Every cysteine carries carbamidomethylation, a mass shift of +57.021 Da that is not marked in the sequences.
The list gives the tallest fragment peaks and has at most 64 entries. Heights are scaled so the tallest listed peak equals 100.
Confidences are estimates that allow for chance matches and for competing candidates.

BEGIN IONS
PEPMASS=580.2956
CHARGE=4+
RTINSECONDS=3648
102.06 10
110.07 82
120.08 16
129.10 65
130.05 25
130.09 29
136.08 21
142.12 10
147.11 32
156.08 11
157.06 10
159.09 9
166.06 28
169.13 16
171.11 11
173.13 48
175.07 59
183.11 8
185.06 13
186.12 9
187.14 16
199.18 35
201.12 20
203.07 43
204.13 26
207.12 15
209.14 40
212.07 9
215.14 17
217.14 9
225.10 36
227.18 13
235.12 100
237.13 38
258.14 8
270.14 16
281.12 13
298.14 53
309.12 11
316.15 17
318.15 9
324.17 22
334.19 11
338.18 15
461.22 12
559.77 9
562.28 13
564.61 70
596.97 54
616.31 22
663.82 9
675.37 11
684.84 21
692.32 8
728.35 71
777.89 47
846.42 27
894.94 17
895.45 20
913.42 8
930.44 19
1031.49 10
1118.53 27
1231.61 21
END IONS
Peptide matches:
1) DSLITPHVSHLSTPRESPCGK [99%]
Modifications: only the fixed ones
Formula: C98H160N30O33S
Error: +2.1 ppm
Protein match: E3 SUMO-protein ligase RanBP2 (Ranbp2, Q9ERU9)
Residues: 2283-2303
Protein's organism: Mus musculus
Precursor neutral mass: 2317.153 Da
Matched peaks: 147.11 (y1), 204.13 (y2), 461.22 (y4), 930.44 (y8), 1031.49 (y9), 1118.53 (y10), 559.77 (y10 2+), 1231.61 (y11), 616.31 (y11 2+), 684.84 (y12 2+), 728.35 (y13 2+), 777.89 (y14 2+), 846.42 (y15 2+), 564.61 (y15 3+), 894.94 (y16 2+), 596.97 (y16 3+), 203.07 (b2), 316.15 (b3), 129.10 (y1-H2O), 130.09 (y1-NH3), 186.12 (y2-H2O), 913.42 (y8-NH3), 185.06 (b2-H2O), 298.14 (b3-H2O), 175.07 (a2), 173.13 (int. SL-CO), 183.11 (int. SL-H2O), 187.14 (int. IT-CO), 199.18 (int. LI-CO), 201.12 (int. SL), 207.12 (int. PH-CO), 209.14 (int. HV-CO), 215.14 (int. IT), 225.10 (int. SH), 227.18 (int. LI), 235.12 (int. PH), 237.13 (int. HV), 324.17 (int. HVS), 334.19 (int. PHV), 338.18 (int. SHL), 102.06 (E immonium), 110.07 (H immonium), 895.45 (y16 2+ M+1)

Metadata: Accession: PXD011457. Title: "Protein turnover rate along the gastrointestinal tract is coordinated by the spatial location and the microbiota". Sample source (organism): Mus musculus. Sample conditions: fraction: SAX fraction pH 11. Enzyme used for proteolysis: trypsin. Fragmentation type: HCD.